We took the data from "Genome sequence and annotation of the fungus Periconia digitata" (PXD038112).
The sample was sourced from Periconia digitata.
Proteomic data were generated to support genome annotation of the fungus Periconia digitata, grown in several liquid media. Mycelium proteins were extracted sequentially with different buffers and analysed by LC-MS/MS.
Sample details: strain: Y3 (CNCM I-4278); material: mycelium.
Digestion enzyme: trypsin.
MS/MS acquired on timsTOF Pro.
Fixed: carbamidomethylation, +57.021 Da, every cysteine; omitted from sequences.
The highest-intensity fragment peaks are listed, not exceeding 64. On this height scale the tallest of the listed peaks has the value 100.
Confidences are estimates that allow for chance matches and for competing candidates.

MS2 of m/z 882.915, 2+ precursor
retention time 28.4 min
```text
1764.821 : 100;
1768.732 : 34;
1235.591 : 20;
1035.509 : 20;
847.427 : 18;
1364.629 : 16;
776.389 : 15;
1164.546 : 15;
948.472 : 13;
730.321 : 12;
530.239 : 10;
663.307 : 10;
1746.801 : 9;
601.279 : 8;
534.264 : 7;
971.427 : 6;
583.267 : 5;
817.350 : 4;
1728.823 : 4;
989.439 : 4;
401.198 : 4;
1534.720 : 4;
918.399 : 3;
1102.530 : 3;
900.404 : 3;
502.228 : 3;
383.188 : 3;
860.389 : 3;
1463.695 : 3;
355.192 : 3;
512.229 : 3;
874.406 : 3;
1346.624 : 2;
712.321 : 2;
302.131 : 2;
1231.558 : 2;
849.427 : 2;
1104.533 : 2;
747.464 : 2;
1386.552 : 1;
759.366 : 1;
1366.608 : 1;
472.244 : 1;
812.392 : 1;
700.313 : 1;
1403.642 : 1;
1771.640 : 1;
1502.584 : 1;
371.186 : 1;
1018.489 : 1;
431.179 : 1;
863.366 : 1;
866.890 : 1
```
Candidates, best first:
- ETAVEAESTALECNLK | 99%
Mods: only the fixed ones
Elemental formula: C72H121N19O30S
Theoretical neutral mass: 1763.8247 Da
Protein match: Cell wall mannoprotein PIR1-like C-terminal domain-containing protein (PDIGIT_LOCUS14447, A0A9W4XRT4)
Protein positions: 57-72
Protein's organism: Periconia digitata
Precursor neutral mass: 1763.815 Da
Ion assignments: {"b3+": 302.131, "b4-H2O+": 383.188, "b4+": 401.198, "b5-H2O+": 512.229, "b5+": 530.239, "y4+": 534.264, "b6-H2O+": 583.267, "b6+": 601.279, "y5+": 663.307, "b7-H2O+": 712.321, "b7+": 730.321, "y6-NH3+": 759.366, "y6+": 776.389, "b8+": 817.350, "y7+": 847.427, "precursor-NH3++": 874.406, "b9+": 918.399, "y8+": 948.472, "b10-H2O+": 971.427, "b10+": 989.439, "y9-NH3+": 1018.489, "y9+": 1035.509, "b11+": 1102.530, "y10+": 1164.546, "b12+": 1231.558, "y11+": 1235.591, "y12-H2O+": 1346.624, "y12+": 1364.629, "y13+": 1463.695, "y14+": 1534.720, "precursor+": 1764.821}